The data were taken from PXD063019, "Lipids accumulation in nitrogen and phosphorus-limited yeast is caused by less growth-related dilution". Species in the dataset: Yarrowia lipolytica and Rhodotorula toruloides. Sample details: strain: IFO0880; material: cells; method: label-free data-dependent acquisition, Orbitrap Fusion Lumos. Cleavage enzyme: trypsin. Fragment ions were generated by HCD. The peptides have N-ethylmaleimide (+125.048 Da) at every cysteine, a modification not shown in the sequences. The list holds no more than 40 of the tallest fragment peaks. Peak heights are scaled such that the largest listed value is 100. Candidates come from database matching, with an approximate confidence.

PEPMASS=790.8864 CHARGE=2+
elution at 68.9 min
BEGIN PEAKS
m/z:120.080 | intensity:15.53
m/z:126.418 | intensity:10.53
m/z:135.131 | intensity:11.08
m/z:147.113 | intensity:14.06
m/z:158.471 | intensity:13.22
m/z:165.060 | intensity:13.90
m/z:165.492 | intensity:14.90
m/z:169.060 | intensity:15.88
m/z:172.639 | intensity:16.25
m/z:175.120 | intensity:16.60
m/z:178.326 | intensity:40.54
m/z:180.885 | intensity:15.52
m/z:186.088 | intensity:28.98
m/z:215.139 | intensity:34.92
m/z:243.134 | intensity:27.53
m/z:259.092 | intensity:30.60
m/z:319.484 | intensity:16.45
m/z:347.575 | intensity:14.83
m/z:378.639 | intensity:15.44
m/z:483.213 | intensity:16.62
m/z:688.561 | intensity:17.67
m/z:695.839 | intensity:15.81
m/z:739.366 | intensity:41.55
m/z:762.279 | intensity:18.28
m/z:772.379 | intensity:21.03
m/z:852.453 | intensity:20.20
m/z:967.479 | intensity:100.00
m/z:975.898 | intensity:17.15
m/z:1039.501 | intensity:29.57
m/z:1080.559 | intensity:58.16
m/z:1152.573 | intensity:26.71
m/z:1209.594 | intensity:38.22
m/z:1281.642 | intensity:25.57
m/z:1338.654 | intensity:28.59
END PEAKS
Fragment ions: y1 = 147.113, y6 = 739.366, y7 = 852.453, y8 = 967.479, y9 = 1080.559, y10 = 1209.594, y11 = 1338.654, b2 = 243.134, b4-18 = 483.213, a2 = 215.139, int. EE = 259.092
Plausible peptides:
1. ELEELDLYDNSLK | almost certain
Modified residues: none; Error: -2.2 ppm; Explained intensity: 49%; Bonds covered: 7 of 12; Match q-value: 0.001; Residues whose order the peaks leave open: E1-L2, Y8-L12